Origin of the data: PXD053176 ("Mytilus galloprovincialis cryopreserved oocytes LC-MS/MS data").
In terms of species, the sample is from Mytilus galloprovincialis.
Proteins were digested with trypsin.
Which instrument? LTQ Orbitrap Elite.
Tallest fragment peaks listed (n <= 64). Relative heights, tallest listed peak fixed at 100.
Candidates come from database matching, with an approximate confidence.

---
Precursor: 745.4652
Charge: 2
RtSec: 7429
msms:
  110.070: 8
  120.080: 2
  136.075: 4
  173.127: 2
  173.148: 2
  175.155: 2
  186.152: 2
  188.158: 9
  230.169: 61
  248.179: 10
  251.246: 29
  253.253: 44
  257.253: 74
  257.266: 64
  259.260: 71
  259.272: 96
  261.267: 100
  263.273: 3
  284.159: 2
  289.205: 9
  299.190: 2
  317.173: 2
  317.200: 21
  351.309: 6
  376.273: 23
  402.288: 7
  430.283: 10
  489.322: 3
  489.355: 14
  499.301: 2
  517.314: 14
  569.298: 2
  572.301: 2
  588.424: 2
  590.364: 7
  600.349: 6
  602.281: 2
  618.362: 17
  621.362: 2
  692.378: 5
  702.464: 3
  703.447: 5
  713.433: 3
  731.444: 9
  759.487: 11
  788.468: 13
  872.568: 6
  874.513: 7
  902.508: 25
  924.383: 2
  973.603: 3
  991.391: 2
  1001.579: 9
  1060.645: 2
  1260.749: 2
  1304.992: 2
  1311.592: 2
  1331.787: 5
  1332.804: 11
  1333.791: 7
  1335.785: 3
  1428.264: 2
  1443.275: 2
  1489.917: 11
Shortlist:
- (tmt)-SLSTLGNVIK(tmt) - confident, 99%
Mass error: -8.2 ppm
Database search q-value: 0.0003
Organism: Mytilus galloprovincialis
Observed mass: 1488.916 Da
Residues whose order the peaks leave open: none
Annotated peaks:
intact tag 230.17
a1 289.21
b1 317.20
y1 376.27
a2 402.29
b2 430.28
a3 489.32
y2 489.36
b3-H2O 499.30
b3 517.31
y3 588.42
a4 590.36
b4-H2O 600.35
b4 618.36
y4 702.46
a5 703.45
b5-H2O 713.43
b5 731.44
y5 759.49
b6 788.47
y6 872.57
a7 874.51
b7 902.51
b8 1001.58
y8 1060.65
precursor 1489.92